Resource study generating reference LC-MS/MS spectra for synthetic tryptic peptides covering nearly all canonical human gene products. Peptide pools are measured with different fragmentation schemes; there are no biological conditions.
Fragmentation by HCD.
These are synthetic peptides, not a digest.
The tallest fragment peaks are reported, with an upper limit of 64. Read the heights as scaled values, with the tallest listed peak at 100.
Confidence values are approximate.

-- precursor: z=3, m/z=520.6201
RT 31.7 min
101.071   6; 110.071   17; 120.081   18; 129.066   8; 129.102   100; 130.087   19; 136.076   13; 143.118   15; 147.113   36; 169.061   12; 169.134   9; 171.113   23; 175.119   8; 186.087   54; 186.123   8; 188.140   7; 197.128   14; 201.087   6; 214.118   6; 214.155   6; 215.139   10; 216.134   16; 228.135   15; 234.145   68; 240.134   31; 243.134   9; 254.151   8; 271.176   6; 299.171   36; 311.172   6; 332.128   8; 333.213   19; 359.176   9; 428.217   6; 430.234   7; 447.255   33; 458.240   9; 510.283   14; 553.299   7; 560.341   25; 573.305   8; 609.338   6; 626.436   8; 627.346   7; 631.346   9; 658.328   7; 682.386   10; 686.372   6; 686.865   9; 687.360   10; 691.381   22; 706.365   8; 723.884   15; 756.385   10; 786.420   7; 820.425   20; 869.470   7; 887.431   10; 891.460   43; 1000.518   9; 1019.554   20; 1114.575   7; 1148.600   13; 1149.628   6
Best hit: LGQLEKAEMLNVSK (prob. 99%)
PTMs: none | Calculated monoisotopic mass: 1558.8389 Da | Neutral mass: 1558.838 Da | Residues the ladder does not order: none
What each peak is:
y1-H2O	129.102
y2	234.145
GQ internal	186.087
y8	891.460
y1	147.113
b3	299.171
y4	447.255
y5	560.341
b2	171.113
y6	691.381
y7	820.425
y9	1019.554
y1-NH3	130.087
y3	333.213
y2-H2O	216.134
a2	143.118
y13^2	723.884
LN internal	228.135
y9^2	510.283
y10	1148.600
LE-CO internal	215.139
y11^2	631.346
b9	1000.518
MLN internal	359.176
LE internal	243.134
MLNV internal	458.240
y12-NH3^2	686.865
NV-CO internal	186.123
AEM internal	332.128
b8	869.470
y4-NH3	430.234
AE internal	201.087
a3	271.176
NV internal	214.118
y12-H2O^2	686.372
GQLE internal	428.217
imm Q	101.071